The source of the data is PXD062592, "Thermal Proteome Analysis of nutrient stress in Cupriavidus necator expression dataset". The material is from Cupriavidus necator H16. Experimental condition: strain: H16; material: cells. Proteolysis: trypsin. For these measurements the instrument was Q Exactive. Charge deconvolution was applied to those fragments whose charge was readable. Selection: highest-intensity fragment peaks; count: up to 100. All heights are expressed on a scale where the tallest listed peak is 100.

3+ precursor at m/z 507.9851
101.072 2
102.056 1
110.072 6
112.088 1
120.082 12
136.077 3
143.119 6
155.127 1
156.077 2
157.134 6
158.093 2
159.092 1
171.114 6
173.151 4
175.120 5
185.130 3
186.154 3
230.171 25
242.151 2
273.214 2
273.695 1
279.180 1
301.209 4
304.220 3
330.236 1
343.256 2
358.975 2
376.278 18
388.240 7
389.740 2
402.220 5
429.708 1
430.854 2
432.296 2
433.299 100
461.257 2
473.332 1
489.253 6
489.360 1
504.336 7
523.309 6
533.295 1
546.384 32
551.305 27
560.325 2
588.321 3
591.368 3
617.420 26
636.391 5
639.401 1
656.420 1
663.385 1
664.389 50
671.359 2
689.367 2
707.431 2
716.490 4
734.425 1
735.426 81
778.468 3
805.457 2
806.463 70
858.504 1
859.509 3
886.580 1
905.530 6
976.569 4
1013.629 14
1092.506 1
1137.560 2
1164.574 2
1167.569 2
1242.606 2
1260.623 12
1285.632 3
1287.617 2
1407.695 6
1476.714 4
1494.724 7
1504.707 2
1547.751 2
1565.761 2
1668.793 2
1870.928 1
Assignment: [+229.1629]-ASYLAAVALGK[+229.1629] (99%)
Formula: C65[13C]8H122N14[15N]2O18
Bonds covered: 10 of 10
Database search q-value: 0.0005
Protein: Aconitate hydratase B (acnB, Q0K3Q9)
Species: Cupriavidus necator
Precursor neutral mass: 1520.933 Da
Residues whose order the peaks leave open: none
Fragment matches: y1 376.278, y2 433.299, y3 546.384, y3²⁺ 273.695, y4 617.420, y5 716.490, b1 301.209, b2 388.240, b3 551.305, b4 664.389, b5 735.426, b6 806.463, b7 905.530, b8 976.569, b3-H2O 533.295, a1 273.214, a3 523.309, a4 636.391, a5 707.431, a6 778.468, int. AV-CO 143.119, int. LA-CO 157.134, int. AV 171.114, int. LA 185.130, int. AAV 242.151, imm Y 136.077, cleaved tag 230.171